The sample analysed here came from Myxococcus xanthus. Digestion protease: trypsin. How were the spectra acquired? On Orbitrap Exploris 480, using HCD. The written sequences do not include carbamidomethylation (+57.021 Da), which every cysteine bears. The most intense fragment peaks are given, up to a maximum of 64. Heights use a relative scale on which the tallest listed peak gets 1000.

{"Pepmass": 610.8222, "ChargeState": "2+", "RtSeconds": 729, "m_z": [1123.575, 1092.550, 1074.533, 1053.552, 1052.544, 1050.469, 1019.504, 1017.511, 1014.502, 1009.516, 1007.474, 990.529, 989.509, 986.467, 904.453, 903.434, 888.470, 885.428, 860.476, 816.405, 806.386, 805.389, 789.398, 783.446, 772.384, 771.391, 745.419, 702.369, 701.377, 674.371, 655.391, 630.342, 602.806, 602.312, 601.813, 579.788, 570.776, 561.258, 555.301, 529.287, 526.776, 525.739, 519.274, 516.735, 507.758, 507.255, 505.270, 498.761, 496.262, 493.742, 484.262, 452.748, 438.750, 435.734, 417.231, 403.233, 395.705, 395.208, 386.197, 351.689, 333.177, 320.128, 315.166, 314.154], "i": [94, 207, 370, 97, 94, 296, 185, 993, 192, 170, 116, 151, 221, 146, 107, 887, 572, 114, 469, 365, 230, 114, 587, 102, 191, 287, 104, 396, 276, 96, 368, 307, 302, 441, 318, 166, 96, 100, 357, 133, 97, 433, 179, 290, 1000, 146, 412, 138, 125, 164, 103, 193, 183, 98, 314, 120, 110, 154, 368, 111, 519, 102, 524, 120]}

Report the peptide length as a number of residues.
It has 12 residues.

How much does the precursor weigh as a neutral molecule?
M = (m/z − 1.00728) × 2 = 1219.630 Da.

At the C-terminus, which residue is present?
Lysine [K].

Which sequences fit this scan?
RAANAAFSVEGK, probability 0.99

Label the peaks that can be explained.
y3-H2O (315.166), y3 (333.177), b7++ (351.689), b8-H2O++ (386.197), b8++ (395.208), y8-H2O++ (395.705), b9-H2O++ (435.734), b5 (484.262), y5 (519.274), b6 (555.301), precursor-H2O++ (601.813), precursor-NH3++ (602.312), a7 (674.371), b7 (702.369), b8-H2O (771.391), b8 (789.398), a9 (860.476), b9 (888.470), y9-H2O (904.453), b10 (1017.511), b11 (1074.533)